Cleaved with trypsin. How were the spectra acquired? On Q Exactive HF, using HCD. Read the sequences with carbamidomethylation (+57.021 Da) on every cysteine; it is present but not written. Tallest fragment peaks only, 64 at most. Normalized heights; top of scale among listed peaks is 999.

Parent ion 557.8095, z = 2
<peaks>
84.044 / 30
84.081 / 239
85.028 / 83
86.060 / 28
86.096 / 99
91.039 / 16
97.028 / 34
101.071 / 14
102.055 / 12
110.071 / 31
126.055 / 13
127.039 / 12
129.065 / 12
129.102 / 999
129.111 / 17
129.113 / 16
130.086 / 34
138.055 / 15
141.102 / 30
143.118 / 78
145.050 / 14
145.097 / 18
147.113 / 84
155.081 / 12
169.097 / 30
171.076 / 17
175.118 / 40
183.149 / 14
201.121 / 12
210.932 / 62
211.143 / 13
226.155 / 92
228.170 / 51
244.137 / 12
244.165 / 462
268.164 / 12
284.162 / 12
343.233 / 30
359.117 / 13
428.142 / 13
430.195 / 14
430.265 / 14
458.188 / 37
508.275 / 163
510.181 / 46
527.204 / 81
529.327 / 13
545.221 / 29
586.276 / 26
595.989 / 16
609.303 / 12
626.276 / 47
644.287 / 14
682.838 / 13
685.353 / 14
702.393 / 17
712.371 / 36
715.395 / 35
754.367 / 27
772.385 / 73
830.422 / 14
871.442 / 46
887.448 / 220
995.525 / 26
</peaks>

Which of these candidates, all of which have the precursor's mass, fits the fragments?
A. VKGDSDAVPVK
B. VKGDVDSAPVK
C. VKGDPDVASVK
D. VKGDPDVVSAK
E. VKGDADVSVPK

E, VKGDADVSVPK.

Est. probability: 99%
Fragment ions:
84.081: Imm-K-NH3
129.102: y1-H2O
130.086: y1-NH3
147.113: y1
211.143: b2-NH3
226.155: y2-H2O
228.170: b2
244.165: y2
268.164: b3-NH3
284.162: int(SVP)
343.233: y3
359.117: int(GDAD)
430.265: y4
508.275: y10++
529.327: y5
586.276: b6
685.353: b7
715.395: y7
754.367: b8-H2O
772.385: b8
830.422: y8
871.442: b9
887.448: y9